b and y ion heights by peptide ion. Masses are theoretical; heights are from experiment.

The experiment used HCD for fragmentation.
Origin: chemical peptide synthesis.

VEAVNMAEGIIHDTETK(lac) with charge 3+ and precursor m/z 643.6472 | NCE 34
110.071|2007 y1^2+
229.118|10000 b2
300.155|5908 b3
399.224|409 b4
401.682|346 y6^2+
449.224|735 y3
543.277|407 y9^2+
550.272|1508 y4
607.799|1087 y10^2+
643.317|3491 y11^2+
644.307|2776 b6
665.299|2261 y5
708.837|1129 y12^2+
715.344|353 b7
765.859|2235 y13^2+
802.358|4736 y6
815.393|613 y14^2+
850.912|1196 y15^2+
915.433|4487 y16^2+
915.442|4487 y7
1028.526|1068 y8
1085.547|4819 y9
1214.590|3950 y10
1285.627|3164 y11
1416.667|710 y12

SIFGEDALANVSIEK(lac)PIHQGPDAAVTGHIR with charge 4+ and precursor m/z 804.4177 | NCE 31
175.119|5117 y1
195.115|27 y5^3+
201.123|8530 b2
228.138|778 y6^3+
241.645|229 y4^2+
288.203|1830 y2
292.169|603 y5^2+
341.703|199 y6^2+
348.192|2345 b3
377.222|332 y7^2+
405.213|1356 b4
412.741|65 y8^2+
425.262|354 y3
482.283|2180 y4
518.780|310 y10^2+
523.615|105 y15^3+
534.256|1680 b5
547.291|280 y11^2+
583.331|3352 y5
590.320|428 y16^3+
611.320|1224 y12^2+
665.346|539 b18^3+
671.029|188 y18^3+
679.850|2915 y13^2+
682.399|1808 y6
700.039|491 y19^3+
720.320|461 b7
736.392|504 y14^2+
753.437|1687 y7
759.390|837 b21^3+
784.918|7773 y15^2+
824.474|1614 y8
832.450|327 y23^3+
833.404|338 b8
884.976|2686 y16^2+
904.441|1136 b9
939.501|28 y9
949.498|4648 y17^2+
956.493|106 y27^3+
997.515|754 b18^2+
1005.516|1783 y28^3+
1006.040|1715 y18^2+
1018.484|959 b10
1036.553|973 y10
1049.556|10000 y19^2+
1093.575|2639 y11
1099.090|1383 y20^2+
1117.552|515 b11
1156.111|2830 y21^2+
1191.630|2627 y22^2+
1204.584|538 b12
1221.633|1020 y12
1248.172|956 y23^2+
1283.690|792 y24^2+
1316.666|286 b25^2+
1317.668|76 b13
1358.692|1298 y13
1446.711|214 b14
1507.770|30 y28^2+
1568.829|1022 y15

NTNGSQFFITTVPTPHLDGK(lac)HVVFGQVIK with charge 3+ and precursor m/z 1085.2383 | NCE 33
147.113|2007 y1
216.098|5742 b2
244.166|558 y4^2+
260.197|1465 y2
359.265|1132 y3
387.162|2546 b4
474.194|798 b5
544.345|2147 y5
602.253|907 b6
691.414|4197 y6
790.482|2986 y7
824.962|1334 y14^2+
873.489|8188 y15^2+
889.551|1110 y8
972.539|10000 y17^2+
1022.073|1514 y18^2+
1026.609|2103 y9
1072.597|1069 y19^2+
1123.121|4583 y20^2+
1179.663|2517 y21^2+
1211.569|684 b11
1253.197|817 y22^2+
1283.747|3689 y11
1398.774|1783 y12
1511.858|1299 y13
1648.917|787 y14
1745.970|1389 y15
1944.070|3308 y17

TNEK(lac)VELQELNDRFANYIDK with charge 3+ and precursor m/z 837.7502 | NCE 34
147.113|4053 y1
216.098|7134 b2
262.140|7236 y2
345.140|4819 b3
375.224|2134 y3
513.772|558 y8^2+
538.287|1813 y4
545.257|2859 b4
628.307|1234 y10^2+
644.325|764 b5
652.330|1129 y5
684.849|881 y11^2+
723.367|712 y6
749.370|1617 y12^2+
813.400|2869 y13^2+
869.942|4539 y14^2+
870.436|4548 y7
934.463|9751 y15^2+
983.997|10000 y16^2+
1026.537|1921 y8
1084.055|3518 y17^2+
1141.564|890 y9
1148.576|2168 y18^2+
1255.607|1508 y10
1368.691|1562 y11
1497.733|1803 y12
1625.792|1155 y13
1738.876|653 y14
1867.918|547 y15

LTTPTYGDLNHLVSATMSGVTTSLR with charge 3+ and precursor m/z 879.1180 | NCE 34
175.119|1431 y1
215.139|1434 b2
288.203|352 y2
375.235|556 y3
476.283|556 y4
577.330|2235 y5
607.296|113 b11^2+
676.399|728 y6
677.350|301 b6
733.420|3093 y7
780.414|261 y15^2+
820.452|6294 y8
837.436|292 y16^2+
893.978|222 y17^2+
951.491|3474 y18^2+
951.493|3474 y9
980.002|898 y19^2+
1052.541|4636 y10
1061.533|1176 y20^2+
1112.057|1088 y21^2+
1123.578|2532 y11
1160.584|3892 y22^2+
1210.610|10000 y12
1211.108|607 y23^2+
1213.585|521 b11
1261.631|260 y24^2+
1309.678|7339 y13
1326.669|205 b12
1422.762|2834 y14
1425.737|231 b13
1559.821|1109 y15
1673.864|737 y16
1786.948|172 y17